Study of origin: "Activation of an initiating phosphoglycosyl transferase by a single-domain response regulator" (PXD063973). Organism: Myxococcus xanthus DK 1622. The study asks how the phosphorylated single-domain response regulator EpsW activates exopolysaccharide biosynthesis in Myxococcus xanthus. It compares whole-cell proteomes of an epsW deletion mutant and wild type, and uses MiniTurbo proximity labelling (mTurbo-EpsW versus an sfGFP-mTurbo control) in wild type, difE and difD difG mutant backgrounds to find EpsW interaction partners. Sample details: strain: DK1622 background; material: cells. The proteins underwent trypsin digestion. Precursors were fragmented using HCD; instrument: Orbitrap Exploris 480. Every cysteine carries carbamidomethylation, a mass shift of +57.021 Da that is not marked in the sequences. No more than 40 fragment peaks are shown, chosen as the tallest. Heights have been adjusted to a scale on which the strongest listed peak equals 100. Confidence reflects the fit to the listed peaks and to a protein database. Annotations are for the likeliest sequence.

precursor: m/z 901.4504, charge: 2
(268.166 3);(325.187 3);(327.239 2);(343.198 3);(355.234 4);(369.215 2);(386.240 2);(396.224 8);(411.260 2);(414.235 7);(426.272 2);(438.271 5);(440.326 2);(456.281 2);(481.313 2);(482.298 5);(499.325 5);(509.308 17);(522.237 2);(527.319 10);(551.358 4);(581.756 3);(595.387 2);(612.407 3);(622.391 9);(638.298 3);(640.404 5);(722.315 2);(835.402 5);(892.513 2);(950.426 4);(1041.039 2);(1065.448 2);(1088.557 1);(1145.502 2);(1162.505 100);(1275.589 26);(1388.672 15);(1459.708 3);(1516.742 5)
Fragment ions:
  522.237 y4
  722.315 y6
  835.402 y7
  950.426 y8
  1065.448 y9
  1162.505 y10
  581.756 y10++
  1275.589 y11
  638.298 y11++
  1388.672 y12
  1459.708 y13
  1516.742 y14
  343.198 b4
  414.235 b5
  527.319 b6
  640.404 b7
  268.166 b3-H2O
  325.187 b4-H2O
  396.224 b5-H2O
  509.308 b6-H2O
  622.391 b7-H2O
  386.240 a5
  499.325 a6
  612.407 a7
  355.234 internal LGAL
Suggested sequence: ATLGALLPDDLAESMER
Confidence: 0.99
Other contenders: nothing close
Mods: none
Theoretical neutral mass: 1800.8928 Da
Mass error: -3.6 ppm
Cleavages seen: 10 of 16
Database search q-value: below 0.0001
Residues the ladder does not order: A1-L3, A12-E13, S14-R17